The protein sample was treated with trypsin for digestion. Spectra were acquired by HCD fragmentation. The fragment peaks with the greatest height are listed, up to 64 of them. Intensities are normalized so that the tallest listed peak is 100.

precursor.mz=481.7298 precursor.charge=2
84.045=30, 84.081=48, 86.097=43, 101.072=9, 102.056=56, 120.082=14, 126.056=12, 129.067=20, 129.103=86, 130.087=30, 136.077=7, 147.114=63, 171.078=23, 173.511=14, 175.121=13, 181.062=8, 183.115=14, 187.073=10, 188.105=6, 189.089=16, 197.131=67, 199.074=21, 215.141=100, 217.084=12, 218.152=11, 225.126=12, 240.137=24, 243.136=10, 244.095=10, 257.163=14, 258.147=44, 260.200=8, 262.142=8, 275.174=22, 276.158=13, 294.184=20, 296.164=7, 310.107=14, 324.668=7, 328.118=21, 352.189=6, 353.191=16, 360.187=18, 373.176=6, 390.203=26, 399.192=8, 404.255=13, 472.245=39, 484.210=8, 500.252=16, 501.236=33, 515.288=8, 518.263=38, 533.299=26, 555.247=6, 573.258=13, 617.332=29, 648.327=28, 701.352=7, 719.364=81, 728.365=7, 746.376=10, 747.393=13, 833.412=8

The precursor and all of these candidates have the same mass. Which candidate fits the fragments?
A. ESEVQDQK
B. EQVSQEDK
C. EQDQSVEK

A: ESEVQDQK. Match counts for b and y ions: 9 for A, 3 for B and 3 for C.

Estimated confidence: high, 99%
Fragment assignments: 147.114 [y1]; 275.174 [y2]; 390.203 [y3]; 518.263 [y4]; 617.332 [y5]; 746.376 [y6]; 833.412 [y7]; 217.084 [b2]; 573.258 [b5]; 129.103 [y1-H2O]; 130.087 [y1-NH3]; 257.163 [y2-H2O]; 258.147 [y2-NH3]; 373.176 [y3-NH3]; 500.252 [y4-H2O]; 501.236 [y4-NH3]; 728.365 [y6-H2O]; 199.074 [b2-H2O]; 328.118 [b3-H2O]; 555.247 [b5-H2O]; 102.056 [a1]; 189.089 [a2]; 84.045 [imm E-H2O]; 84.081 [imm K-NH3]; 101.072 [imm Q]